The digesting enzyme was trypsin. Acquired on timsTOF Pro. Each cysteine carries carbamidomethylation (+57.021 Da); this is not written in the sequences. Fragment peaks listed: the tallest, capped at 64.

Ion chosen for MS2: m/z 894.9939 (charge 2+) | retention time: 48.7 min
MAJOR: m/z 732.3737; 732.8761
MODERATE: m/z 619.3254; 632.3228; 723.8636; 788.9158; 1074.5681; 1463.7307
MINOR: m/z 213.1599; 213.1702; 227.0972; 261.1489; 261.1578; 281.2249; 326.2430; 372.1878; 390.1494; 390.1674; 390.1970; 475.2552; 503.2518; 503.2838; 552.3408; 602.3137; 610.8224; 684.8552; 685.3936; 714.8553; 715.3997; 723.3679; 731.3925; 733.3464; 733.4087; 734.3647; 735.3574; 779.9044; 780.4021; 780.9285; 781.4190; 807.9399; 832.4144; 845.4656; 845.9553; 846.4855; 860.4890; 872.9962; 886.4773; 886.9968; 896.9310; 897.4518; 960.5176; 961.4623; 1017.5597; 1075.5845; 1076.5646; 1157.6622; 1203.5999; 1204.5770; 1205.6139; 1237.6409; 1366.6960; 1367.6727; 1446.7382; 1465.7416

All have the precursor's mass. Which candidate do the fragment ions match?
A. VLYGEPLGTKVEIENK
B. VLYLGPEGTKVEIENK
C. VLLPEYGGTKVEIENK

C, peptide VLLPEYGGTKVEIENK. The number of matched b and y ions is 11 for A, 11 for B and 20 for C.

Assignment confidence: 99%
Peaks accounted for: 213.16 (b(2)+), 261.16 (y(2)+), 326.24 (b(3)+), 372.19 (y(3)-H2O+), 390.17 (int. PEY), 390.20 (y(3)+), 503.25 (int. LPEY), 503.28 (y(4)+), 552.34 (b(5)+), 610.82 (y(11)-NH3++), 619.33 (y(11)++), 632.32 (y(5)+), 715.40 (b(6)+), 723.37 (y(13)-H2O++), 723.86 (y(13)-NH3++), 731.39 (y(6)+), 732.37 (y(13)++), 732.88 (y(13)++ M+1), 779.90 (y(14)-H2O++), 780.40 (y(14)-NH3++), 788.92 (y(14)++), 845.47 (y(15)++), 886.48 (p-NH3++), 960.52 (y(8)+), 1017.56 (y(9)+), 1074.57 (y(10)+), 1157.66 (b(11)+), 1237.64 (y(11)+), 1366.70 (y(12)+), 1446.74 (y(13)-NH3+), 1463.73 (y(13)+)